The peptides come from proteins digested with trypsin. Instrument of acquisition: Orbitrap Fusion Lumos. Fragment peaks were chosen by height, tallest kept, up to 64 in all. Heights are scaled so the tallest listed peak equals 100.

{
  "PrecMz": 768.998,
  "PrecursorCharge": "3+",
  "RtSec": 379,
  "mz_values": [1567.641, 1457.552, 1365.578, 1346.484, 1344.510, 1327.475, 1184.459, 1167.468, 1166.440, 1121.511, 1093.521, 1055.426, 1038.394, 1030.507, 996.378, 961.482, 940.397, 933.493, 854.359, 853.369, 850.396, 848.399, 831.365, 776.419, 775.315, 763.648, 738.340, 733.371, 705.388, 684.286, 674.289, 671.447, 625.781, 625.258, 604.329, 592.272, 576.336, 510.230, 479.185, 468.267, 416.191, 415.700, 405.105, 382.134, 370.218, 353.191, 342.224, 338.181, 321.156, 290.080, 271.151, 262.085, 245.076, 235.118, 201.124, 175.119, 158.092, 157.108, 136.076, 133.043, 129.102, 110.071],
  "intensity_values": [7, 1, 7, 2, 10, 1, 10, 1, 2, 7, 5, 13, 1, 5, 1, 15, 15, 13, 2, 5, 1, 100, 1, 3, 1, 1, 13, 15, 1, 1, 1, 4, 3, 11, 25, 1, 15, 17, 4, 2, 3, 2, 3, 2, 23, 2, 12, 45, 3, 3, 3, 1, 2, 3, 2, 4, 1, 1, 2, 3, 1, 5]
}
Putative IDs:
1. RNVPHEDIC[+57.0215]EDSDIDGDYR (0.99)
PTMs: carbamidomethylation on C9
Formula: C93H141N29O38S
Calculated monoisotopic mass: 2303.9713 Da
Explained intensity: 91%
Cleavages seen: 15 of 18
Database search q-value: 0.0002
Observed mass: 2303.972 Da
Residues the ladder does not order: R1-N2, P4-H5, G16-D17
Ion assignments:
  110.071 imm(H)
  133.043 imm(C(cam))
  136.076 imm(Y)
  157.108 y(1)-H2O+
  158.092 y(1)-NH3+
  175.119 y(1)+
  235.118 PH internal
  245.076 ED internal
  262.085 C[+57.0215]E-CO internal
  271.151 b(2)+
  290.080 C[+57.0215]E internal
  321.156 y(2)-NH3+
  338.181 y(2)+
  342.224 a(3)+
  353.191 b(3)-NH3+
  370.218 b(3)+
  382.134 HED internal
  405.105 C[+57.0215]ED internal
  415.700 b(7)-H2O++
  416.191 b(7)-NH3++
  479.185 PHED internal
  510.230 y(4)+
  576.336 a(5)+
  592.272 PHEDI internal
  604.329 b(5)+
  625.258 y(5)+
  625.781 b(10)++
  674.289 b(11)-H2O++
  733.371 b(6)+
  738.340 y(6)+
  775.315 b(13)-H2O++
  831.365 b(7)-NH3+
  848.399 b(7)+
  853.369 y(7)+
  933.493 a(8)+
  940.397 y(8)+
  961.482 b(8)+
  1038.394 y(9)-NH3+
  1055.426 y(9)+
  1093.521 a(9)+
  1121.511 b(9)+
  1184.459 y(10)+
  1327.475 y(11)-NH3+
  1365.578 b(11)+
  1567.641 b(13)+